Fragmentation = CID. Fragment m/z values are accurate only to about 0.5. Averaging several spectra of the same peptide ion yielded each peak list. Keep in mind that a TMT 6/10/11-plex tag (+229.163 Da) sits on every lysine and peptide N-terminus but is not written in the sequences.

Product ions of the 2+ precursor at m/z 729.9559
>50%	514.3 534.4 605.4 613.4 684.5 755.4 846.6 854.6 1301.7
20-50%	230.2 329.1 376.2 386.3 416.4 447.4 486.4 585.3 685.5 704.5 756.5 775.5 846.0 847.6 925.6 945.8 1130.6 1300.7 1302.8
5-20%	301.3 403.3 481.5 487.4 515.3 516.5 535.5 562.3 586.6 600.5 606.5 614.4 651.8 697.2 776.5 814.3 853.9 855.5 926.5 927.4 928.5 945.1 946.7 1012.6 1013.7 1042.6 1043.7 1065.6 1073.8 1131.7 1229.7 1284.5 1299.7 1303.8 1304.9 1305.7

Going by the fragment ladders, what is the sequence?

The 2+ precursor ion, m/z 729.9559, has neutral mass 1457.897 Da.

Start at 19.018 (water plus a proton) and follow the y series from the C-terminus:
y1 376.2: +357.2 = K(+229.16)
y2 447.4: +71.2 = A
y3 534.4: +87.0 = S
y4 605.4: +71.0 = A
y5 704.5: +99.1 = V
y6 775.5: +71.0 = A
y7 846.6: +71.1 = A
y9 1073.8: +227.2 = maybe A + R, or L/I + N, or Q + V; order not shown
y10 1130.6: +56.8 = G
From the final y ion to the whole peptide (MH+): 328.3 = V with the terminal +229.16

Start at 1.007 (a proton) and follow the b series from the N-terminus:
b? 386.3: +385.3 = maybe R, or G + V, after taking off the terminal +229.16; order not shown
b? 514.3: +128.0 = Q
b? 613.4: +99.1 = V
b? 684.5: +71.1 = A
b? 755.4: +70.9 = A
b? 854.6: +99.2 = V
b? 925.6: +71.0 = A
b? 1012.6: +87.0 = S
From the end of the b ladder to the whole peptide (MH+, less water): 428.3 = maybe A + K(+229.16); order not shown

Assigned peptide VGQVAAVASAK, theoretical mass 1457.897 Da.

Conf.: secure
Explained peaks:
mz,ion
301.3,a1
376.2,y1
386.3,b2
447.4,y2
486.4,a3
514.3,b3
515.3,b3 isotope
534.4,y3
535.5,y3 isotope
605.4,y4
606.5,y4 isotope
613.4,b4
614.4,b4 isotope
684.5,b5
685.5,b5 isotope
704.5,y5
755.4,b6
756.5,b6 isotope
775.5,y6
776.5,y6 isotope
846.6,y7
847.6,y7 isotope
854.6,b7
855.5,b7 isotope
925.6,b8
926.5,b8 isotope
1012.6,b9
1013.7,b9 isotope
1073.8,y9
1130.6,y10
1131.7,y10 isotope